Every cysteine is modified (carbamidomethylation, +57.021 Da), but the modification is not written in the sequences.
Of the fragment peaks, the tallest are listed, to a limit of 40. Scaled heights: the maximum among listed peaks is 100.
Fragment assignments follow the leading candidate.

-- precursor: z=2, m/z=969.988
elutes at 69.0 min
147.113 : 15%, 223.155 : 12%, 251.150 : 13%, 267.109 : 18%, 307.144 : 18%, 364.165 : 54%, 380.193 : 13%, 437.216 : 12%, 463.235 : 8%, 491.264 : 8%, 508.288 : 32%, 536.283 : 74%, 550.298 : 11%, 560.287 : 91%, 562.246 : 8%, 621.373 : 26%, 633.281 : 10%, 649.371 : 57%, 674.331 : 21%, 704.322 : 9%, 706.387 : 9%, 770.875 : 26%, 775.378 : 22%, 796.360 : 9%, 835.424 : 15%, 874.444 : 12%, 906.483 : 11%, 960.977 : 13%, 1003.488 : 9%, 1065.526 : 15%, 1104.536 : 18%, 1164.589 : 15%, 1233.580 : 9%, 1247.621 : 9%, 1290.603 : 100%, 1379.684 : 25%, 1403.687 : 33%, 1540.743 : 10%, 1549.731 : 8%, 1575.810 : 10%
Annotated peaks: 147.113 is y1 +K | 307.144 is y2 +C | 364.165 is y3 +G | 463.235 is y4 +V | 560.287 is y5 +P | 674.331 is y6 +N | 775.378 is y7 +T | 874.444 is y8 +V | 1003.488 is y9 +E | 1104.536 is y10 +T | 1233.580 is y11 +E | 1290.603 is y12 +G | 1403.687 is y13 +I | 1540.743 is y14 +H | 770.875 is y14^2+ | 536.283 is b5 | 649.371 is b6 +I | 706.387 is b7 +G | 835.424 is b8 +E | 1065.526 is b10 +TE | 1164.589 is b11 +V | 1379.684 is b13 +TN | 1575.810 is b15 +PV | 1247.621 is b12-H2O | 508.288 is a5 | 621.373 is a6 | 960.977 is precursor-H2O^2+ | 223.155 is internal HI-CO | 251.150 is internal HI | 267.109 is internal EH | 380.193 is internal IEH | 437.216 is internal GIEH
Candidate: VGIEHIGETEVTNPVGCK
Confidence in the match: 99%
Could also be: nothing close
Formula: C82H135N23O29S | Explained intensity: 92% | Bonds covered: 14 of 17 | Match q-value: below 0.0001 | Organism: Mus musculus | Order not fixed by the main ion series: V1-E4

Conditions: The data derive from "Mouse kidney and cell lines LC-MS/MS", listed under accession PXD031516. Species: Mus musculus. Sample details: genotype: wild type. Digestion protease: trypsin. Precursors were fragmented using HCD.